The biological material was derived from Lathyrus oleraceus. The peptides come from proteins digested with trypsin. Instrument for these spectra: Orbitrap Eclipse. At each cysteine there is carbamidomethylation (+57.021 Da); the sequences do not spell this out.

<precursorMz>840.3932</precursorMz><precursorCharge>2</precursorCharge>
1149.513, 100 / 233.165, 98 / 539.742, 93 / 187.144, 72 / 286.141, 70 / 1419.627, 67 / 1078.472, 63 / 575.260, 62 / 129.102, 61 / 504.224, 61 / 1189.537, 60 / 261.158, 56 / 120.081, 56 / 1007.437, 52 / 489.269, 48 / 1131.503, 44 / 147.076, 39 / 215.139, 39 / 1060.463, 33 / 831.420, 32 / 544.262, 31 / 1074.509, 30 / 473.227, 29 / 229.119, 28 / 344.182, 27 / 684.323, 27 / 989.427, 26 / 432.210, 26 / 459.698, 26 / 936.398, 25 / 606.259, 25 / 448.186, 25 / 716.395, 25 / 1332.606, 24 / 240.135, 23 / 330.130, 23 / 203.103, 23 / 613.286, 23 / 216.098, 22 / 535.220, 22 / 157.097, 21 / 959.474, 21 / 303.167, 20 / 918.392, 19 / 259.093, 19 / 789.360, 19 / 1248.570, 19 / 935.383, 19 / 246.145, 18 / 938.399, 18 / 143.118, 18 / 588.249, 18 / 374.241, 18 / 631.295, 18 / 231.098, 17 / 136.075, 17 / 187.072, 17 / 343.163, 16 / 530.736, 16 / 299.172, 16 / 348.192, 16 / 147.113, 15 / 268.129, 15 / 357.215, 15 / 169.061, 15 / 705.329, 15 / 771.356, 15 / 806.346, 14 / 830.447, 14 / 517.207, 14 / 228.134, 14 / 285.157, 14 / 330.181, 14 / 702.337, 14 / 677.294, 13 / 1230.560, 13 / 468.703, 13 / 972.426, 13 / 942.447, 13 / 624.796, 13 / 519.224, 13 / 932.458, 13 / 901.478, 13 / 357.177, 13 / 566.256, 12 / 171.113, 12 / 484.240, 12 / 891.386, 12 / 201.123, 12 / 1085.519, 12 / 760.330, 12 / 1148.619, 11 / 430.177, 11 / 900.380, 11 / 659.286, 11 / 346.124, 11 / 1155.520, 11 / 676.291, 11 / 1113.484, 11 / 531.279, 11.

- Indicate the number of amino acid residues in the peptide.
  The peptide has 18 residues.

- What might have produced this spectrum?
  TLEEASASM[Oxidation]AAAVEGVGA [almost certain, 99%]

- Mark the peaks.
  147.076,y2
246.145,y3
303.167,y4
432.210,y5
531.279,y6
215.139,b2
344.182,b3
473.227,b4
544.262,b5
631.295,b6
702.337,b7
789.360,b8
936.398,b9
1007.437,b10
1078.472,b11
1149.513,b12
1248.570,b13
228.134,y3-H2O
285.157,y4-H2O
613.286,b6-H2O
684.323,b7-H2O
771.356,b8-H2O
918.392,b9-H2O
989.427,b10-H2O
1060.463,b11-H2O
1085.519,b12-CH4SO
1131.503,b12-H2O
1230.560,b13-H2O
187.144,a2
268.129,int. VEG-H2O
286.141,int. VEG
330.130,int. EEA
343.163,int. EGVG
357.177,int. AVEG

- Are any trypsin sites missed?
  No missed sites.

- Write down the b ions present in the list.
  b2, b3, b4, b5, b6, b7, b8, b9, b10, b11, b12 and b13.

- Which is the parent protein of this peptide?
  Translation initiation factor IF-2, chloroplastic (KIW84_010146, A0A9D4YJ53, Pisum sativum), residues 1005 to 1022.